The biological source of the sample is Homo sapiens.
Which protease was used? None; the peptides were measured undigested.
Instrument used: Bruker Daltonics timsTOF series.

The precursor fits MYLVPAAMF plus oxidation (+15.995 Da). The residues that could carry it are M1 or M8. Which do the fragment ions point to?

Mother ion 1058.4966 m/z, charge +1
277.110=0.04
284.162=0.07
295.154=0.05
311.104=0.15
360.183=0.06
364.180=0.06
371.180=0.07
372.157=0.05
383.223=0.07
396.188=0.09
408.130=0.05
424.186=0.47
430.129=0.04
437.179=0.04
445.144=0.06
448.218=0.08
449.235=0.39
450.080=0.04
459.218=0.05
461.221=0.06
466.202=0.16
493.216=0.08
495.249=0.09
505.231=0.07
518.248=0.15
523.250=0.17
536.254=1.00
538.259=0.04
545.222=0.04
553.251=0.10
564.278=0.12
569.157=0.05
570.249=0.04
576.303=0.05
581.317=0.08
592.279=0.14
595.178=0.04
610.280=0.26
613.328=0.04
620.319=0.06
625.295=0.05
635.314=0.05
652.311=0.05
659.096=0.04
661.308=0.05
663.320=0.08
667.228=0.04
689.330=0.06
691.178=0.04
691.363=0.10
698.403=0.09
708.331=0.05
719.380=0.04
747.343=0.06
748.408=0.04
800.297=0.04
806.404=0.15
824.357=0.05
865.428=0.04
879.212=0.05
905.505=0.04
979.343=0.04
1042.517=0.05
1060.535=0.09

With the modification on M1 there is a fit to b3 at 424.186, b4 at 523.250 and y5 at 536.254; with it on M8 there is not. The modification is assigned to M1: M(ox)YLVPAAMF.

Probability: 0.99
Ions assigned: b2 (311.104) | int PAAM (371.180) | a3 (396.188) | b3 (424.186) | b4-H2O (505.231) | b4 (523.250) | y5 (536.254) | b5 (620.319) | y6 (635.314) | b6 (691.363) | y7 (748.408)